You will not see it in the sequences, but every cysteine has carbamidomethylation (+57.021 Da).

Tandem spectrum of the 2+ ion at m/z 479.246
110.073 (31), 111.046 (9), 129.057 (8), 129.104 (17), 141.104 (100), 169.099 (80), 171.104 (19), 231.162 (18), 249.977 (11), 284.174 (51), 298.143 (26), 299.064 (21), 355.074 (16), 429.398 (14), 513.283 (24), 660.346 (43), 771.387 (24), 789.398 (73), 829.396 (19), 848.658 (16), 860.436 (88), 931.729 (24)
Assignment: PAEFTQHK
Conf.: 99%
Close rivals: none
PTMs: none
Elemental formula: C43H64N12O13
Calculated monoisotopic mass: 956.4716 Da
Bond coverage: 5 of 7
From protein: NADPH oxidase 4 (NOX4, Q9NPH5)
Species: Homo sapiens
Measured neutral mass: 956.477 Da
Stretches of unproven order: T5-Q6, H7-K8
Peaks accounted for:
110.073 imm. H
129.104 y(1)-H2O
141.104 a(2)
169.099 b(2)
284.174 y(2)
298.143 b(3)
513.283 y(4)
660.346 y(5)
771.387 y(6)-H2O
789.398 y(6)
860.436 y(7)

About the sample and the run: Organism of origin: Homo sapiens. The protease here was trypsin. Which fragmentation method? HCD.